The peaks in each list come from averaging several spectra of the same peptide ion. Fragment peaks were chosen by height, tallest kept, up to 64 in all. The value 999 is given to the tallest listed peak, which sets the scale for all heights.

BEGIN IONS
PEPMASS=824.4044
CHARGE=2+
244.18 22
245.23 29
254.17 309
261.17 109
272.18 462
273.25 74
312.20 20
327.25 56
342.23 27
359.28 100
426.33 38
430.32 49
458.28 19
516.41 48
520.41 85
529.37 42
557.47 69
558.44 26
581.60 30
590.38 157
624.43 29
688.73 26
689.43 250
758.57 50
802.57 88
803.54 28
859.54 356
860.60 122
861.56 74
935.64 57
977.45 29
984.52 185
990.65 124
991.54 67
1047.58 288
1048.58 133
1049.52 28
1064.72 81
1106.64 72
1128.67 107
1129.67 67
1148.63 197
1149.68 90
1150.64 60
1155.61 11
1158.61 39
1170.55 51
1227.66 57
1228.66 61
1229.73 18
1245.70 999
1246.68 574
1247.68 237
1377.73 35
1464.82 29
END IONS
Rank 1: ALSMPTGMGIVC[Carbamidomethyl]ASPR
Estimated probability: 0.99
Runners-up: nothing close
Modified residues: carbamidomethylation on C12; Chemical formula: C68H118N20O21S3; Calculated mass: 1646.7943 Da; Matched intensity: 71%; Bonds covered: 10 of 15
Fragment matches: 244.18 = a3, 254.17 = b3-H2O or y2-H2O, 272.18 = y2 or b3, 342.23 = y3-NH3, 359.28 = y3, 430.32 = y4, 590.38 = y5, 689.43 = y6, 802.57 = y7, 803.54 = y7 13C, 859.54 = y8, 860.60 = y8 13C, 990.65 = y9, 991.54 = y9 13C, 1047.58 = y10, 1048.58 = y10 13C, 1148.63 = y11, 1149.68 = y11 13C, 1227.66 = y12-H2O, 1228.66 = y12-NH3, 1229.73 = y12-NH3 13C, 1245.70 = y12, 1246.68 = y12 13C

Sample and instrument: Sample from Zea mays. Ions fragmented via HCD. The fragment scans are low resolution (about ±0.5 m/z).